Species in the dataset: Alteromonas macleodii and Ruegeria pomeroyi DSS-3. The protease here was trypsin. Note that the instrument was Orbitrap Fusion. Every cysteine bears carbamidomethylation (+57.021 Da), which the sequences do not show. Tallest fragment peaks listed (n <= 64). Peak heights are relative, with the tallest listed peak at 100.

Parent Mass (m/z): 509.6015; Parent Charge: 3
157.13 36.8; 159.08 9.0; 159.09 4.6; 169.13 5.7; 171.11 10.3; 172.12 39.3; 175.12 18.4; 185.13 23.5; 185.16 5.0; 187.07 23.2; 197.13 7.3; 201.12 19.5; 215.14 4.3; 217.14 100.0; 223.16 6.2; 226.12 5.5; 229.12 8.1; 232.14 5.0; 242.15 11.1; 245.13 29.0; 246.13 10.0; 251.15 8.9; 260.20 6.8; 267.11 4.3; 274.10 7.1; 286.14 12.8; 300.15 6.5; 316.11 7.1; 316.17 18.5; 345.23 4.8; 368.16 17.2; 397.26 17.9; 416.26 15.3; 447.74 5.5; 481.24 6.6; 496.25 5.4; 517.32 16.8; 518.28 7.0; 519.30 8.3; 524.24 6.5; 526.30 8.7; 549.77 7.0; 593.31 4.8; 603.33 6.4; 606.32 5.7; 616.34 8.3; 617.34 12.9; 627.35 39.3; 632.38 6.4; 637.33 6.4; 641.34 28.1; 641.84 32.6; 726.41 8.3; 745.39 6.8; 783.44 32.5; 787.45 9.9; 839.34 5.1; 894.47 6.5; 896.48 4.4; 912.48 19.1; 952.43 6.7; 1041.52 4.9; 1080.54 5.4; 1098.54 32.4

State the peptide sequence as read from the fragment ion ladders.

Precursor record: m/z 509.6015 | charge 3+ | neutral mass 1525.783 Da.

Reading from the C-terminal end, the y series starts at water plus a proton (19.018):
y2 260.20: +241.18 = a mass that would fit K + L/I
y3 397.26: +137.06 = H
y4 526.30: +129.04 = E
y5 627.35: +101.05 = T
y6 726.41: +99.06 = V
y7 783.44: +57.03 = G
y8 912.48: +129.04 = E
y9 1041.52: +129.04 = E
y10 1098.54: +57.02 = G
Last y -> MH+ (whole peptide): 428.25 = a gap (residues unknown)

The b ions, taken from the N-terminus, build up from a proton (1.007):
b2 245.13: +244.12 = a mass that would fit F + P, or L/I + M
b3 316.17: +71.04 = A

Given the precursor mass, the b ion at 316.17 and the y ion at 1098.54 break bonds that are 113.09 apart: L/I

These singly charged ions give only part of the sequence: <gap 244.12>ALGEEGVTEH<gap 241.18>. I and L are not distinguished.

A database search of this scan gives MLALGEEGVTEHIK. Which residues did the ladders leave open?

ML accounts for the 244.12 gap (calc. 244.125).
IK accounts for the 241.18 gap (calc. 241.179).
Total: 1525.781 Da calculated, 1525.783 Da from the precursor.

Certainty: high
Identified fragments: int(LA-CO) = 157.13 | int(GE-CO) = 159.08 | int(LG) = 171.11 | int(LA) = 185.13 | int(GE) = 187.07 | int(VT) = 201.12 | a2 = 217.14 | int(HI-CO) = 223.16 | int(ALG) = 242.15 | b2 = 245.13 | int(HI) = 251.15 | y2 = 260.20 | int(EH) = 267.11 | int(EGV) = 286.14 | int(LGE) = 300.15 | int(GEE) = 316.11 | b3 = 316.17 | int(TEH) = 368.16 | y3 = 397.26 | y8-H2O++ = 447.74 | int(TEHI) = 481.24 | y4 = 526.30 | y10++ = 549.77 | y11++ = 606.32 | y5 = 627.35 | y12++ = 641.84 | y6 = 726.41 | y7 = 783.44 | y8-H2O = 894.47 | y8 = 912.48 | y9 = 1041.52 | y10-H2O = 1080.54 | y10 = 1098.54